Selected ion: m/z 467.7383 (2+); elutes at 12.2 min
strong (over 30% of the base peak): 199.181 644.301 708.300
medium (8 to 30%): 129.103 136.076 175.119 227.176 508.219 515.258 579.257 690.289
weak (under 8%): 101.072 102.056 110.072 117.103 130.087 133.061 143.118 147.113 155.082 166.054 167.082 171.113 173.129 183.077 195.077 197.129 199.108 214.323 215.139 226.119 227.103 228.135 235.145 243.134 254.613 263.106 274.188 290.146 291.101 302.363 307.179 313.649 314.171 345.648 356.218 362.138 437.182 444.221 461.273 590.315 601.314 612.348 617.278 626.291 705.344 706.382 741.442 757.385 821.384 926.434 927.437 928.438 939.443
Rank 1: LIQ(+0.98)AAM(+15.99)DR
Confidence in the match: very high
Mods: deamidation on Q3 and oxidation on M6 | Calculated mass: 933.4590 Da | Matched intensity: 75% | Bond coverage: 7 of 7
Fragment assignments: 175.119: y1; 199.181: a2; 215.139: int IQ(+0.98)-CO; 227.176: b2; 243.134: int IQ(+0.98); 254.613: y4++; 290.146: y2; 314.171: int IQ(+0.98)A; 345.648: y6-H2O++; 356.218: b3; 437.182: y3; 444.221: y4-CH4SO; 508.219: y4; 515.258: y5-CH4SO; 579.257: y5; 644.301: y6-CH4SO; 690.289: y6-H2O; 708.300: y6; 757.385: y7-CH4SO; 821.384: y7

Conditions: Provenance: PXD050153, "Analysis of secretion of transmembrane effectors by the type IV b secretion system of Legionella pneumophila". Sample organism: Legionella pneumophila. Proteolysis was carried out with trypsin. Instrument: Q Exactive (fragmentation by HCD).